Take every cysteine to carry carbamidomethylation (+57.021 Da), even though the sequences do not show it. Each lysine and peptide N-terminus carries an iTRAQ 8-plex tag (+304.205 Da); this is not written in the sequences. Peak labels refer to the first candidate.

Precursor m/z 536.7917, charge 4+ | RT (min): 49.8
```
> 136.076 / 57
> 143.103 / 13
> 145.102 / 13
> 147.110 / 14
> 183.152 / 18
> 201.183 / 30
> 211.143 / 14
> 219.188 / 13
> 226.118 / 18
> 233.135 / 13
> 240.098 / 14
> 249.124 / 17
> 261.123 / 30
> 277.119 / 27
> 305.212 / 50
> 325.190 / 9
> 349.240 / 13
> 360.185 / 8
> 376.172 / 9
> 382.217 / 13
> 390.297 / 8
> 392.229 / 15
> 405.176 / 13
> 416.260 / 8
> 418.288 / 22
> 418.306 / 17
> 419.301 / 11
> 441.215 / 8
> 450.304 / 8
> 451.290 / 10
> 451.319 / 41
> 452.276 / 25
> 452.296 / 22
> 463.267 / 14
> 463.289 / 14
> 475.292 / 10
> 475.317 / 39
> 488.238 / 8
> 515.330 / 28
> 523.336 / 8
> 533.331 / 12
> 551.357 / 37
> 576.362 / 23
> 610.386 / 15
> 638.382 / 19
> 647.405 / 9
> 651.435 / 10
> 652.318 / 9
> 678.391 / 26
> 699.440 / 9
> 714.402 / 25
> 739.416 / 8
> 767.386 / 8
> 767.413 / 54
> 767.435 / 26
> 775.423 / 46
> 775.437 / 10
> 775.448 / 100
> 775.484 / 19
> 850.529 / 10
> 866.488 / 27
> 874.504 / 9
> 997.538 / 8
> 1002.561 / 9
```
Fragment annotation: Imm-Y (136.076), intact tag (305.212), internal-QVP (325.190), internal-VPY (360.185), a1 (390.297), internal-FEQ (405.176), y3 (416.260), b1 (418.288), b2 (475.317), y4 (515.330), a3 (610.386), b3 (638.382), y5 (678.391), a4 (739.416), b4 (767.435), y6 (775.448), b5 (866.488), y7 (874.504), y8 (1002.561)
Candidates, best first:
#1 LGYEVFEQVPYVQLR: confident
PTMs: only the fixed ones; Elemental formula: C94[13C]7H154N23[15N]O27; Theoretical neutral mass: 2143.1620 Da; Precursor error: -11.3 ppm; Share of listed intensity explained: 38%; Observed mass: 2143.138 Da

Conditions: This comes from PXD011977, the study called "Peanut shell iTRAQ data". Organism: Arachis hypogaea. The protease used was trypsin. The data come from TripleTOF 5600.